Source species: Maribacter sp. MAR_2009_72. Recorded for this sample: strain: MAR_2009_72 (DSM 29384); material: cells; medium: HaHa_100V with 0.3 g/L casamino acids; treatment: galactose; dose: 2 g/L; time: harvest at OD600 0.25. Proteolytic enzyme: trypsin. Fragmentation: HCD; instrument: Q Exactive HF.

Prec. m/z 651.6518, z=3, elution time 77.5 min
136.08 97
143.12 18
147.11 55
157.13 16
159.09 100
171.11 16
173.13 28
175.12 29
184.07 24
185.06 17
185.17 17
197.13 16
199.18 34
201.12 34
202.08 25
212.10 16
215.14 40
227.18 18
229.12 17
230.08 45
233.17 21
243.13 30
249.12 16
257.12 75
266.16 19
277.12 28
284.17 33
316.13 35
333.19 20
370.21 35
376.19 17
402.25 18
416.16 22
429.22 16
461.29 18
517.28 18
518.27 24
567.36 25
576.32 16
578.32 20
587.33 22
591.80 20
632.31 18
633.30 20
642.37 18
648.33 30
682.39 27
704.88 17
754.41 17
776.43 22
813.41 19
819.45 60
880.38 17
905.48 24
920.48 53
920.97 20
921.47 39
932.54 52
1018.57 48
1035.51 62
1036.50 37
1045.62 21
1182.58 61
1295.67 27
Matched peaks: 159.09 is imm(W), 1035.51 is y9, 1182.58 is y10, 147.11 is y1, 920.48 is y8, 230.08 is b2, 648.33 is y11(2+), 1295.67 is y11, 202.08 is a2, 518.27 is y9(2+), 776.43 is y6, 416.16 is b3, 333.19 is y2, 591.80 is y10(2+), 461.29 is y3, 704.88 is y12(2+), 376.19 is internal LFD, 576.32 is y4, 429.22 is internal WEI
Assignment: NDWEILFDGSSLDKWK - confident, 99%
Modified residues: none
Elemental formula: C90H129N21O28
Calculated monoisotopic mass: 1951.9316 Da
Precursor mass error: +1.0 ppm
Precursor neutral mass: 1951.934 Da
Residues the ladder does not order: N1-D2, G9-S10, S11-L12